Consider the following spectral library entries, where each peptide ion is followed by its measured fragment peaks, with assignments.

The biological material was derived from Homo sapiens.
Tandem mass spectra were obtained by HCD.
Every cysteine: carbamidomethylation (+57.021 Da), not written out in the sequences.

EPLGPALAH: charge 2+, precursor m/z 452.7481
110.072, 2397 Imm-H; 127.087, 820 int. GP-28; 136.076, 809;
141.102, 561 int. PA-28; 155.081, 847 int. GP; 156.077, 9624 y1;
169.097, 1130 int. PA; 171.113, 1116 int. LG; 181.097, 5459;
183.149, 1150; 191.082, 528; 199.108, 1344 a2;
209.091, 6401 b2-18; 226.119, 1244 int. GPA; 227.114, 6948 y2;
254.647, 7021 y5^2; 282.181, 1702 int. PAL; 283.158, 1257 y6^2;
294.181, 4006; 297.156, 1062; 311.207, 890;
322.176, 1071 b3-18; 325.223, 652; 339.203, 942 int. LGPA;
340.198, 2903 y3; 341.233, 839; 353.218, 1809 int. PALA;
379.197, 2212 b4-18; 382.245, 1377; 388.226, 948 y8^2;
410.240, 2216; 411.236, 2705 y4; 476.251, 598 b5-18;
495.329, 562; 508.288, 7349 y5; 523.324, 781;
547.295, 1326; 565.309, 10000; 567.323, 546;
678.393, 3472
Conf.: 99%

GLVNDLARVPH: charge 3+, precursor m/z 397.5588
110.072, 1298 Imm-H; 120.081, 980; 129.103, 587;
130.050, 443; 133.086, 479; 136.076, 425;
143.118, 10000 a2; 147.113, 397; 148.061, 1094;
156.077, 1648 y1; 169.097, 534; 171.113, 2078 b2;
185.165, 416; 197.092, 416; 202.083, 375 int. ND-28;
214.119, 690 int. VN; 230.077, 1007 int. ND; 235.119, 1209 y2-18;
253.130, 2399 y2; 281.103, 387; 329.146, 1069 int. VND;
346.714, 1046 y6^2; 404.228, 837 y7^2; 421.256, 591;
452.736, 877 y8-17^2; 461.249, 3037 y8^2; 466.736, 379;
502.270, 538 y9-17^2; 508.301, 582 y4; 510.783, 2197 y9^2;
534.341, 724; 570.298, 551; 579.337, 2438 y5;
652.343, 385; 669.369, 1534; 692.421, 1495 y6;
740.441, 680; 768.436, 1091; 807.447, 2162 y7;
921.492, 1268 y8
Conf.: 99%

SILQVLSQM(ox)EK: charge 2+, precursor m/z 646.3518
101.071, 1196 Imm-Q; 120.081, 2360; 129.103, 1835 y1-18;
130.086, 1638 y1-17; 131.118, 1675; 147.113, 2416 y1;
173.129, 10000 a2; 183.150, 951; 200.140, 1483 int. QV-28;
201.124, 8887 b2; 228.134, 1266 int. QV; 233.165, 1674;
242.150, 7603 int. LQ; 258.146, 833 y2-18; 261.160, 1270;
314.208, 2164 b3; 331.234, 1170; 341.219, 2151 int. LQV;
400.748, 851; 423.192, 1498 y3; 442.267, 1832 b4;
480.743, 1561 y8-18^2; 481.250, 987; 541.336, 1113 b5;
551.247, 1094 y4; 556.349, 1617; 574.280, 1393 y5-64;
638.283, 6348 y5; 669.432, 2037; 687.363, 2737 y6-64;
751.366, 8091 y6; 786.434, 2739 y7-64; 850.434, 7231 y7;
897.467, 919; 914.488, 1265; 929.576, 888;
961.470, 1868 y8-17; 978.490, 3379 y8; 1027.575, 945 y9-64;
1091.581, 1708 y9
Conf.: 99%

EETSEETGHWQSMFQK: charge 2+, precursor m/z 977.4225
120.082, 2039 Imm-F; 129.103, 2233 y1-18; 130.087, 1419 y1-17;
147.114, 1827 y1; 231.099, 1669 a2; 241.083, 1909 b2-18;
257.164, 2242 y2-18; 258.146, 3095 y2-17; 259.093, 2415 b2;
275.174, 1898 y2; 284.011, 2945; 313.026, 10000;
330.051, 2318; 342.131, 1666 b3-18; 360.143, 1205 b3;
393.142, 1271; 411.154, 1521; 422.243, 3885 y3;
429.165, 1298 b4-18; 553.285, 1345 y4; 640.317, 3999 y5;
751.358, 1244 y6-17; 768.378, 2475 y6; 797.851, 1470 y13^2;
815.408, 1270; 815.908, 1654; 848.372, 3105 y14^2;
954.457, 3665 y7; 959.415, 1494; 960.405, 1219;
968.417, 5734 p-18^2; 1000.390, 2055 b9; 1091.512, 2231 y8;
1148.537, 3433 y9; 1186.466, 1527 b10; 1249.589, 3319 y10;
1314.544, 1525 b11; 1378.631, 1624 y11; 1607.820, 4651;
1679.662, 1316 b14
Conf.: 99%

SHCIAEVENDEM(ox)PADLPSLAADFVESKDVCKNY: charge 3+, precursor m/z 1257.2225
225.097, 10000 b2; 284.123, 6362 int. PAD; 369.215, 2227 int. PSLA;
385.128, 5295 b3; 397.206, 2564 int. PADL; 498.212, 3725 b4;
569.250, 3269 b5; 584.245, 1961 y4; 698.289, 4799 b6;
797.357, 7404 b7; 852.386, 1634; 857.836, 4552 b15^2;
926.400, 4411 b8; 971.962, 7114 y17^2; 1013.482, 3725 y8;
1028.505, 2380 y18^2; 1040.455, 1895 b9; 1142.499, 3642 y9;
1155.474, 1942 b10; 1170.058, 3000 y21^2; 1241.591, 2447 y10;
1251.548, 3021 p-17^3; 1284.512, 3200 b11; 1285.532, 1769;
1388.646, 2220 y11; 1389.643, 2244 y11+i; 1423.657, 1785;
1431.540, 9308 b12; 1487.660, 2220; 1503.657, 2588 y12;
1537.187, 2316; 1574.701, 3495 y13; 1636.740, 2030 y29^2;
1645.740, 3634 y14; 1714.653, 2147 b15; 1773.343, 1592;
1773.784, 2968; 1827.743, 4389 b16; 1942.909, 8476 y17;
1944.892, 2210
Conf.: 99%

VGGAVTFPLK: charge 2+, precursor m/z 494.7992
110.073, 999; 120.082, 2468 Imm-F; 129.104, 3689 a2;
130.087, 1788 y1-17; 136.077, 2152; 147.114, 3157 y1;
155.120, 655; 157.099, 3953 b2; 173.130, 1421 int. VT-28;
175.121, 968; 183.115, 1172 int. VT-18; 183.151, 1196 int. PL-28;
185.130, 720; 186.089, 1163 int. GGA; 200.141, 1536;
201.126, 1146 int. VT; 211.146, 1184 int. PL; 213.089, 959;
214.121, 3210 b3; 240.136, 842; 257.163, 3662 a4;
260.199, 1044 y2; 285.159, 2661 b4; 294.184, 752 y5-18^2;
339.243, 649 y3-18; 357.253, 10000 y3; 440.246, 605;
459.816, 2314; 477.829, 3420; 500.252, 3123;
504.325, 2491 y4; 515.267, 769; 554.265, 675;
605.372, 4128 y5; 624.340, 849; 647.317, 1287;
704.441, 3213 y6; 775.474, 728 y7; 832.501, 2649 y8;
889.524, 6968 y9
Conf.: 99%